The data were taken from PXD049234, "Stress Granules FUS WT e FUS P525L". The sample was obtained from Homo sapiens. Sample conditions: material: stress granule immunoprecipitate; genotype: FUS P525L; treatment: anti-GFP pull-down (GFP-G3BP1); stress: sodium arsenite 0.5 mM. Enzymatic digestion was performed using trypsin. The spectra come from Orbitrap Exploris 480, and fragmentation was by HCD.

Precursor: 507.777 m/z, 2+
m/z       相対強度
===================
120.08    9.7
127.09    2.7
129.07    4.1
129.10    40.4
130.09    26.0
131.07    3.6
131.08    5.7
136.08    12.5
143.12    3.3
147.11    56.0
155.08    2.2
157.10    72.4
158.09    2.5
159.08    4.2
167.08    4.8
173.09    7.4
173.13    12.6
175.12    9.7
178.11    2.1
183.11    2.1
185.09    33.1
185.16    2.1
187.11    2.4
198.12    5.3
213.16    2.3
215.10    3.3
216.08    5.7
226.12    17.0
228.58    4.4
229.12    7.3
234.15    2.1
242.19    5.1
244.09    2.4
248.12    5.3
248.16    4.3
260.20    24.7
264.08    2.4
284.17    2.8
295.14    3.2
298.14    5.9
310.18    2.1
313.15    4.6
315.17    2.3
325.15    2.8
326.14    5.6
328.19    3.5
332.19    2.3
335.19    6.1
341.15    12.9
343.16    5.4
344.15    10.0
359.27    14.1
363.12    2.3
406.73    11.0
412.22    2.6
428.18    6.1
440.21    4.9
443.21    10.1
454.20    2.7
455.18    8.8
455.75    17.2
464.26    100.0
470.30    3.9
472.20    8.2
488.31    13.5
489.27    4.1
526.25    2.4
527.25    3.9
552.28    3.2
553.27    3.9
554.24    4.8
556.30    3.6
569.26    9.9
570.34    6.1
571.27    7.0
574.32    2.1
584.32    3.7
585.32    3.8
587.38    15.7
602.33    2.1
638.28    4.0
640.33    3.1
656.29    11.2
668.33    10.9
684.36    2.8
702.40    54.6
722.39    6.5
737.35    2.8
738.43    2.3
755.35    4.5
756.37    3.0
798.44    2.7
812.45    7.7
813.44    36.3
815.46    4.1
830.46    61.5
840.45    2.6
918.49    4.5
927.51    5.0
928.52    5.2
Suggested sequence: SPQDVEVLK
Reliability: 0.99
Alternative assignments: none in contention
Calculated mass: 1013.5393 Da
Bonds covered: 8 of 8
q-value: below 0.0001
Source protein: A-kinase anchor protein 9 (AKAP9, Q99996)
Protein positions: 2665-2673
Protein's organism: Homo sapiens
Precursor neutral mass: 1013.539 Da
Stretches of unproven order: none
Labelled peaks: 464.26 y8++; 157.10 a2+; 830.46 y7+; 147.11 y1+; 702.40 y6+; 129.10 y1-H2O+; 813.44 y7-NH3+; 185.09 b2+; 130.09 y1-NH3+; 260.20 y2+; 455.75 y8-NH3++; 226.12 internal-PQ; 587.38 y5+; 359.27 y3+; 488.31 y4+; 341.15 internal-PQD; 656.29 b6+; 406.73 y7-H2O++; 668.33 internal-PQDVEV; 443.21 internal-DVEV; 344.15 internal-DVE; 569.26 internal-PQDVE; 472.20 internal-QDVE; 812.45 y7-H2O+; 229.12 internal-VE; 428.18 b4+; 326.14 internal-DVE-H2O; 343.16 internal-QDV; 198.12 internal-PQ-CO; 928.52 y8+ isotope; 242.19 y2-H2O+; 927.51 y8+; 440.21 internal-PQDV; 167.08 b2-H2O+; 313.15 b3+; 755.35 b7+; 638.28 b6-H2O+; 470.30 y4-H2O+; 527.25 b5+; 328.19 internal-VEV; 215.10 internal-DV; 295.14 b3-H2O+; 737.35 b7-H2O+; 244.09 internal-QD; 187.11 internal-DV-CO; 213.16 internal-VL; 310.18 internal-VEV-H2O; 185.16 internal-VL-CO